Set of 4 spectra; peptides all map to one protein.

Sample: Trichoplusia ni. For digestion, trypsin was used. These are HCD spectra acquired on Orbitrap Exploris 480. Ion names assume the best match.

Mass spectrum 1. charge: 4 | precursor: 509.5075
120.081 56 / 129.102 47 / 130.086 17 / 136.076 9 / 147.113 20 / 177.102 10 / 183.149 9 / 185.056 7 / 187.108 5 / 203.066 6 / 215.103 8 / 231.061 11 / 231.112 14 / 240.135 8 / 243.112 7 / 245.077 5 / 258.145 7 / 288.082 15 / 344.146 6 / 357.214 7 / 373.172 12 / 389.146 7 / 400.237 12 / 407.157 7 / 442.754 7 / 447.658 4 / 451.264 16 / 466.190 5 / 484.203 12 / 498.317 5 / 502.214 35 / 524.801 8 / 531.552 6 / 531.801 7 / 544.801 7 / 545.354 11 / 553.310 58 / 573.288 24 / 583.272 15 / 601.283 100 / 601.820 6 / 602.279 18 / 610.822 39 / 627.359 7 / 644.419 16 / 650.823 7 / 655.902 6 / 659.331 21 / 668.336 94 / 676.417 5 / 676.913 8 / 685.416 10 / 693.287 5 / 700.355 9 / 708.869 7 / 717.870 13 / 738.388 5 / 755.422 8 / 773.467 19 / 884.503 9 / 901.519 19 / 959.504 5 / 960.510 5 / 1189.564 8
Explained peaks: immonium F (120.081), y1-H2O (129.102), y1-NH3 (130.086), y1 (147.113), int. VD-CO (187.108), int. DD-CO (203.066), int. VD (215.103), int. DD (231.061), b2-H2O (240.135), int. ED (245.077), b2 (258.145), int. DDG (288.082), int. DEV (344.146), b3 (373.172), y7-NH3^2 (442.754), y7^2 (451.264), b4-H2O (484.203), int. VRNK (498.317), b4 (502.214), y8^2 (524.801), y9-NH3^2 (544.801), y4 (545.354), y9^2 (553.310), a5 (573.288), b5-H2O (583.272), b5 (601.283), y10-H2O^2 (601.820), y10^2 (610.822), y5 (644.419), y11-H2O^2 (659.331), y11^2 (668.336), b6 (700.355), y12-H2O^2 (708.869), y12^2 (717.870), y6 (773.467), y7-NH3 (884.503), y7 (901.519)
Best hit: KEDEVVDDGFQEVRNKK
Probability correct: 99%
Next best: none close

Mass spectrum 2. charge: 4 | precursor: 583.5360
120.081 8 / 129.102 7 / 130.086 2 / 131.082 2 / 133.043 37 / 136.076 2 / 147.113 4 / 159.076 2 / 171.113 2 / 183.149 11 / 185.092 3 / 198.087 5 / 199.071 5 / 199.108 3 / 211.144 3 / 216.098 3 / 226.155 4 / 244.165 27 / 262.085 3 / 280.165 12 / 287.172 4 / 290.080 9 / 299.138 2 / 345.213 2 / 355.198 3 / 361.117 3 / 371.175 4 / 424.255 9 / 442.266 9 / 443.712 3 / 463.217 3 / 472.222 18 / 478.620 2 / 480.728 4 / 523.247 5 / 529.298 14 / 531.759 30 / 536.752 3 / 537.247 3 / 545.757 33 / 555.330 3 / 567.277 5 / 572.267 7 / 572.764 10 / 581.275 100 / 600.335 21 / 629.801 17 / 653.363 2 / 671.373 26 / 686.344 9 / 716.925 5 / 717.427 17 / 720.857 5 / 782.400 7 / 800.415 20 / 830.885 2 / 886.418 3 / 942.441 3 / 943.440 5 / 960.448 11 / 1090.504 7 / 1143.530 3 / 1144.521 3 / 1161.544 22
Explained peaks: immonium F (120.081), y1-H2O (129.102), y1-NH3 (130.086), int. AS-CO (131.082), immonium C(cam) (133.043), y1 (147.113), int. AS (159.076), int. PT-CO (171.113), int. PL-CO (183.149), b2 (185.092), int. PT (199.108), int. PL (211.144), y2-H2O (226.155), y2 (244.165), int. C[Carbamidomethyl]E-CO (262.085), b3-H2O (280.165), int. C[Carbamidomethyl]E (290.080), y3 (345.213), int. C[Carbamidomethyl]EA (361.117), int. PLC[Carbamidomethyl] (371.175), y4-H2O (424.255), y4 (442.266), b8^2 (443.712), b9-H2O^2 (463.217), b9^2 (472.222), y9^2 (480.728), y5 (529.298), b10-H2O^2 (536.752), b10-NH3^2 (537.247), b10^2 (545.757), b11-H2O^2 (572.267), b11-NH3^2 (572.764), b11^2 (581.275), y6 (600.335), b12^2 (629.801), y7-H2O (653.363), y7 (671.373), b13^2 (686.344), y8-H2O (782.400), y8 (800.415), b15^2 (830.885), b8 (886.418), y9-H2O (942.441), b9 (943.440), y9 (960.448), b10 (1090.504), b11-H2O (1143.530), b11-NH3 (1144.521), b11 (1161.544)
Best hit: SPLHEHANGFAPLC[Carbamidomethyl]EAASPTPK
Probability correct: 99%
Next best: none close

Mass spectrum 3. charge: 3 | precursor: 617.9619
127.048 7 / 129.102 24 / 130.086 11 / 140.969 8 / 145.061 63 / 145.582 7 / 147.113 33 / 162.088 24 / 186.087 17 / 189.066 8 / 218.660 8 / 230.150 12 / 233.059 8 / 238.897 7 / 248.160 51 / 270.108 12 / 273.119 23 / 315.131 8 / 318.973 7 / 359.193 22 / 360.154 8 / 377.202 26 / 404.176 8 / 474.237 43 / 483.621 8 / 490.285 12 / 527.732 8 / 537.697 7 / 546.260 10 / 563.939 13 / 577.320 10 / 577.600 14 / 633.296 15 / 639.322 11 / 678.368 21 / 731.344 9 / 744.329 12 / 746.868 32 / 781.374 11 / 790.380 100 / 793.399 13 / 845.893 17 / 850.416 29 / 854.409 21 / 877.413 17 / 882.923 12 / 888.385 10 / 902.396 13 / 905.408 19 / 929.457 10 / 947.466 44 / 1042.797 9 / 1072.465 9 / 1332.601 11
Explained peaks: b2-H2O (127.048), y1-H2O (129.102), y1-NH3 (130.086), b2 (145.061), y1 (147.113), int. GQ (186.087), y2-H2O (230.150), y2 (248.160), int. PGD (270.108), b3 (273.119), y3-H2O (359.193), b4 (360.154), y3 (377.202), y9^2 (474.237), y4 (490.285), y5 (577.320), y12^2 (639.322), y6 (678.368), b7 (731.344), y14^2 (746.868), y15-H2O^2 (781.374), y15^2 (790.380), y7 (793.399), y16-NH3^2 (845.893), y8 (850.416), y16^2 (854.409), a9 (877.413), y17^2 (882.923), b9-NH3 (888.385), b9 (905.408), y9-H2O (929.457), y9 (947.466)
Best hit: SGQSSQRSSPGDTSIETK
Probability correct: 99%
Next best: none close

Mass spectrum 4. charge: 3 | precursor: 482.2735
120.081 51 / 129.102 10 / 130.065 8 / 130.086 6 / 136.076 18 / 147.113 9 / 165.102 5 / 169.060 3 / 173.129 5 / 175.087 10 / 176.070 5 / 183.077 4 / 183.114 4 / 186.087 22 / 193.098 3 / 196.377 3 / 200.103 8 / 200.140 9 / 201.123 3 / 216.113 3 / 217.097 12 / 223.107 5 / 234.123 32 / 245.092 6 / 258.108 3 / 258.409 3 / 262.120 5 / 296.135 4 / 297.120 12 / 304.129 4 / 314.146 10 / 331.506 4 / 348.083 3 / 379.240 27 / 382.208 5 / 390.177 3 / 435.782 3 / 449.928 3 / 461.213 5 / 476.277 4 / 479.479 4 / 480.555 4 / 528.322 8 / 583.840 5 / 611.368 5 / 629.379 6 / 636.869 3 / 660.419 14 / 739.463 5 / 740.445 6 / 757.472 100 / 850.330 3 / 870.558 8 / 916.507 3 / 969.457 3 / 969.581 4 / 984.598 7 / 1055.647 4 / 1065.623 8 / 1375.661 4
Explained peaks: immonium F (120.081), y1-H2O (129.102), y1-NH3 (130.086), y1 (147.113), int. AN (186.087), int. QA (200.103), a2 (234.123), b2-NH3 (245.092), b2 (262.120), int. QAN (314.146), y6^2 (379.240), b3 (390.177), y7^2 (435.782), b4 (461.213), y9^2 (528.322), y10-NH3^2 (583.840), int. PPRFL (611.368), y5 (660.419), y6-NH3 (740.445), y6 (757.472), y7 (870.558), y8 (984.598)
Best hit: NFQANIPPRFLK
Probability correct: 99%
Next best: none close

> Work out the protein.
Protein PRRC2C-like (LOC113493000, A0A7E5VE28).